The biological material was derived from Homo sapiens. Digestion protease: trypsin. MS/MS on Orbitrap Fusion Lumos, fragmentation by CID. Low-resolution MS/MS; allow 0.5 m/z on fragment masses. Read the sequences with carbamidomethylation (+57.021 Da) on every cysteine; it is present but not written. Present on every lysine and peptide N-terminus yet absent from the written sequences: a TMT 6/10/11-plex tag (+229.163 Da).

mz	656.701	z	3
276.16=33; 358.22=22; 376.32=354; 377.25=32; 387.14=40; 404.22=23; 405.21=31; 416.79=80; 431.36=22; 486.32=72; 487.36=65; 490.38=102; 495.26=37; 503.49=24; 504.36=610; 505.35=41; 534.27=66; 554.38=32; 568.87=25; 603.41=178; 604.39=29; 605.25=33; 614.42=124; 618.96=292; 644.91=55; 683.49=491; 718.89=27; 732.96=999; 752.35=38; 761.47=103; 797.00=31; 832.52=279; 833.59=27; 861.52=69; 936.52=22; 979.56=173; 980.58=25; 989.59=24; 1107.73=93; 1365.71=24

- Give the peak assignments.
  y1 376.32
y1 M+1 377.25
b2 404.22
b6^2 416.79
y5^2 431.36
b7^2 490.38
y6^2 495.26
y2 504.36
y2 M+1 505.35
b8^2 554.38
y7^2 568.87
y3 603.41
b4 614.42
b9^2 618.96
b10^2 683.49
b11^2 732.96
b5 761.47
b12^2 797.00
b6 832.52
b6 M+1 833.59
y5 861.52
b7 979.56
b7 M+1 980.58
y6 989.59
b8 1107.73
b10 1365.71

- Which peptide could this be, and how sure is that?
  SSPIFAFQEEVQK (confident)